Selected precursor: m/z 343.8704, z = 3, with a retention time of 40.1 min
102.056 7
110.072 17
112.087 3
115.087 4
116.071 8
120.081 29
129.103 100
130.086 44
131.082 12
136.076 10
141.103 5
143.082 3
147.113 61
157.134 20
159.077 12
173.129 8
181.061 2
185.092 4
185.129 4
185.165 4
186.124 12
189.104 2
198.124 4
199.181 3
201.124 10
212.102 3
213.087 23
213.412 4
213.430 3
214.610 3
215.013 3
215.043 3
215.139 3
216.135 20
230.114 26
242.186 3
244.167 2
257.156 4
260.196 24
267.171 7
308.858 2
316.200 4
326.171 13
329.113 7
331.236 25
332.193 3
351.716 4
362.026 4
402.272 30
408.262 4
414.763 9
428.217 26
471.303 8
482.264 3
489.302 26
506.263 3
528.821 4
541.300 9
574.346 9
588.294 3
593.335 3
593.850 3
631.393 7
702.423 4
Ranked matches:
  SKPDLSAALK	confident, 99%
Modifications: none
Calculated monoisotopic mass: 1028.5866 Da
Precursor error: +2.7 ppm
Backbone bonds with an ion: 7 of 9
Source protein: Neurofilament light polypeptide (Nefl, P08551)
Species: Mus musculus
Peptide ends: one end was not made by the enzyme
Order not fixed by the main ion series: S1-K2, P3-D4
Annotated peaks:
ion	m/z
y1	147.113
y2	260.196
y3	331.236
y4	402.272
y5	489.302
b2	216.135
b4	428.217
b4 2+	214.610
b5	541.300
y1-H2O	129.103
y1-NH3	130.086
y2-H2O	242.186
b2-H2O	198.124
internal SAA-H2O	212.102
internal SAA	230.114
internal PDL	326.171

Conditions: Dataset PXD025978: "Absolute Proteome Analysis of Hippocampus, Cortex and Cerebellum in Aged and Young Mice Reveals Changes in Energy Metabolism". The sample comes from Mus musculus. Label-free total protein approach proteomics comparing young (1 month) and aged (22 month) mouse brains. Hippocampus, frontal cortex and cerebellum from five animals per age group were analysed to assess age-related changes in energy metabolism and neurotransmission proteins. Conditions of this sample: strain: C57BL/10J; extract: SDS lysate, MED FASP LysC and trypsin digest. Digestion was done with trypsin. Acquisition: HCD on Q Exactive HF.